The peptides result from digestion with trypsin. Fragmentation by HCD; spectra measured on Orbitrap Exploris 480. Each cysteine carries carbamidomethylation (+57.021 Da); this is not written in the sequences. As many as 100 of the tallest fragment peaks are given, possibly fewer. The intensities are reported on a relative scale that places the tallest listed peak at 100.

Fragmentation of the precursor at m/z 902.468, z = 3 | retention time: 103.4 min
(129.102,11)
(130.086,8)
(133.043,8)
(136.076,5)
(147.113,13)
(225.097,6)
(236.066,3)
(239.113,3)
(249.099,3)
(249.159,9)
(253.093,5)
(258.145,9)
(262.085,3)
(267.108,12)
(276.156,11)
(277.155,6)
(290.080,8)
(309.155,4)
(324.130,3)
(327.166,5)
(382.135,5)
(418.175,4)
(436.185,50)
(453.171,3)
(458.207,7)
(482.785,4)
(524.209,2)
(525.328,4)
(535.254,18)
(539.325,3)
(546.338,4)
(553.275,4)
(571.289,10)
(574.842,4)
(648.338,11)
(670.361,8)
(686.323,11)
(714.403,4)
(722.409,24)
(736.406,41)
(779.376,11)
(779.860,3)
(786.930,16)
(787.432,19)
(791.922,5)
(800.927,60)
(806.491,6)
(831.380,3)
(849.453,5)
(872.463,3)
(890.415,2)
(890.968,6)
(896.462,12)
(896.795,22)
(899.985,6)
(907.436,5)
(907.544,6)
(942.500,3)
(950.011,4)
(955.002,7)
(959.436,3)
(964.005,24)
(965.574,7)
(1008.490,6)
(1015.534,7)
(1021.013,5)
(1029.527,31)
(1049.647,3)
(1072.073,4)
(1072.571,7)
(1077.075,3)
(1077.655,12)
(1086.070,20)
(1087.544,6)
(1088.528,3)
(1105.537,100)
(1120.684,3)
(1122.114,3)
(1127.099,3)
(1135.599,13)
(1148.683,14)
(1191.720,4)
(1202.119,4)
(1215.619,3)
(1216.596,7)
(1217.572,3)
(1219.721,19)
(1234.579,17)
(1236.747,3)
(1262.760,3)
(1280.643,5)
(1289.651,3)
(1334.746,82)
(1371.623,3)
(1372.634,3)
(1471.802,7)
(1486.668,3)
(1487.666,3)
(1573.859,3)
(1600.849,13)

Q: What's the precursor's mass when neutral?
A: 2704.382 Da, the result of (m/z minus 1.00728) times 3.

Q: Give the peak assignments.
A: {"y1": 147.11, "y2": 276.16, "y3": 436.19, "y4": 535.25, "y5": 648.34, "y6": 779.38, "y7": 907.44, "y8": 1008.49, "y9": 1105.54, "y9^2": 553.28, "y10": 1234.58, "y11^2": 686.32, "y12": 1486.67, "b2": 277.16, "b4": 546.34, "b6": 806.49, "b7": 907.54, "b8^2": 482.79, "b9": 1077.66, "b9^2": 539.33, "b10": 1148.68, "b10^2": 574.84, "b11": 1219.72, "b12": 1334.75, "b13": 1471.80, "b13^2": 736.41, "b14": 1600.85, "b14^2": 800.93, "b15^2": 849.45, "b16^2": 899.99, "b17^2": 964.01, "b18^2": 1029.53, "b19^2": 1086.07, "b20^2": 1135.60, "b21^2": 1215.62, "y1-18": 129.10, "y1-17": 130.09, "y2-18": 258.15, "y3-18": 418.18, "y7-17": 890.42, "b14-18^2": 791.92, "b16-18^2": 890.97, "b17-18^2": 955.00, "b18-17^2": 1021.01, "b20-17^2": 1127.10, "a2": 249.16, "a9": 1049.65, "a10": 1120.68, "a11": 1191.72, "precursor-18^3": 896.46, "precursor-17^3": 896.80, "internal-DH-28": 225.10, "internal-HE-28": 239.11, "internal-HE-18": 249.10, "internal-DH": 253.09, "internal-CE-28": 262.09, "internal-HE": 267.11, "internal-CE": 290.08, "internal-PTQ-18": 309.16, "internal-ADH": 324.13, "internal-PTQ": 327.17, "internal-DHE": 382.14, "internal-ADHE": 453.17, "internal-PTQM": 458.21, "internal-PTQML": 571.29, "internal-PTQMLV": 670.36, "C(cam) immonium": 133.04, "Y immonium": 136.08, "y12 M+1": 1487.67}

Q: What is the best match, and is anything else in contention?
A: YILRFLTGLAADHEPTQMLVCEK, firm

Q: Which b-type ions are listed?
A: b2, b4, b6, b7, b8, b9, b10, b11, b12, b13, b14, b15, b16, b17, b18, b19, b20 and b21.

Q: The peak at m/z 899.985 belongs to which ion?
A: You are looking at b16^2 at m/z 899.985, which corresponds to the first 16 residues (YILRFLTGLAADHEPT), charge 2+.